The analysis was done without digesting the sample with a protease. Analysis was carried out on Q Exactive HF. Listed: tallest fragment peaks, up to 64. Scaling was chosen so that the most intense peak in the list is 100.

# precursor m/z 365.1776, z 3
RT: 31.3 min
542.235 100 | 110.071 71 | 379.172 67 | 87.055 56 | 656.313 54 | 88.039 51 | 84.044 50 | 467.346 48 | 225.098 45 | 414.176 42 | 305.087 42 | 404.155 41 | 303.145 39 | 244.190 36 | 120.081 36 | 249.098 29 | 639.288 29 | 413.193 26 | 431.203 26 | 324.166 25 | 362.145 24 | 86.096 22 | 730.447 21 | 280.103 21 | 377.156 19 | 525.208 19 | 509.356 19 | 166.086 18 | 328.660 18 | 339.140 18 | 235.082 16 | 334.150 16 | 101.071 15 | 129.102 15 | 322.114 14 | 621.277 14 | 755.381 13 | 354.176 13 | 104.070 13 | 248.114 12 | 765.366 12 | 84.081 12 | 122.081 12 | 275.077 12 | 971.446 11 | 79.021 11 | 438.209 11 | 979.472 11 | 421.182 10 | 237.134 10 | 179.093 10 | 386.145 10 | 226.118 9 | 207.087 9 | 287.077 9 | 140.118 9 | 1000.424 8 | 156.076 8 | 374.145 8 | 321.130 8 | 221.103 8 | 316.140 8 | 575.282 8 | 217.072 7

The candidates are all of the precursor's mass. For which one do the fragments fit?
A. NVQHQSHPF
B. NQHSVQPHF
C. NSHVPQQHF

(C)
Compare the matched b and y ions: 2 for A, 3 for B and 9 for C.

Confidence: 0.99
Ion assignments:
* 84.04 = imm. Q-NH3
* 87.06 = a1
* 101.07 = imm. Q
* 110.07 = imm. H
* 120.08 = imm. F
* 166.09 = y1
* 303.15 = y2
* 321.13 = b3-H2O
* 322.11 = b3-NH3
* 324.17 = internal SHV
* 328.66 = y5^2
* 339.14 = b3
* 354.18 = internal PQQ
* 413.19 = y3-H2O
* 414.18 = y3-NH3
* 421.18 = b4-NH3
* 431.20 = y3
* 438.21 = b4
* 542.24 = y4-NH3
* 639.29 = y5-NH3
* 656.31 = y5
* 755.38 = y6
* 979.47 = y8